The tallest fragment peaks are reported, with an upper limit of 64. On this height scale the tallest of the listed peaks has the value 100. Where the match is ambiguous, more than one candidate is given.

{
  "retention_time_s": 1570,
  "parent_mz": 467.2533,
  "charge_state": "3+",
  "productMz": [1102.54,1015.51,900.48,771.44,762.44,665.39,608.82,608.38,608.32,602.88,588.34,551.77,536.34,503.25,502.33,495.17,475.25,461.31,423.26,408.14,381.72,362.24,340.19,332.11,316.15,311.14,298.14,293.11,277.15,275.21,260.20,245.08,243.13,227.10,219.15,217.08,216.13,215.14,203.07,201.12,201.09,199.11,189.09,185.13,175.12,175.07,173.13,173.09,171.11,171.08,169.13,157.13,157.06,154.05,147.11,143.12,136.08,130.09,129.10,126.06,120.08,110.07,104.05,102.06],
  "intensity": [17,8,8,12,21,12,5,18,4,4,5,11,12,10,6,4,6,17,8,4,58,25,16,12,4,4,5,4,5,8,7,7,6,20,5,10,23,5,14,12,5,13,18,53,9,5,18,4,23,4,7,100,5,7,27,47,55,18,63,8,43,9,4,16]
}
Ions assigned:
y1 +K	147.11
y2 +K	275.21
y3 +S	362.24
y4 +V	461.31
y5 +F	608.38
y6 +Y	771.44
y7 +E	900.48
y8 +D	1015.51
y9 +S	1102.54
y9++	551.77
y10++ +L	608.32
b2 +IA	185.13
y1-H2O	129.10
y1-NH3	130.09
a2	157.13
LS-CO internal	173.13
SD-CO internal	175.07
LS internal	201.12
SD internal	203.07
SK internal	216.13
DE-CO internal	217.08
DE internal	245.08
EY internal	293.11
LSD-H2O internal	298.14
YF internal	311.14
LSD internal	316.15
SDE internal	332.11
DEY internal	408.14
SDEY internal	495.17
immonium E	102.06
immonium F	120.08
immonium Y	136.08
y10++ isotope	608.82
Peptide call: IALSDEYFVSKK, 0.99
PTMs: none
Intensity explained: 63%
Bond coverage: 10 of 11
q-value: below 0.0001
From protein: Citrate synthase (gltA, B6EHU9)
Position in protein: 346-357
Measured neutral mass: 1398.738 Da

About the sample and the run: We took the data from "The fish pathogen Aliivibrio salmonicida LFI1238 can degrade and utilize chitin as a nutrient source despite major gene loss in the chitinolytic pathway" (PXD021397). The analysed material came from Aliivibrio salmonicida LFI1238. Conditions of this sample: strain: LFI1238; medium: minimal medium with 1% beta-chitin as sole carbon source; time: mid-exponential phase. Proteolysis was carried out with trypsin. How were the spectra acquired? On Q Exactive, using HCD.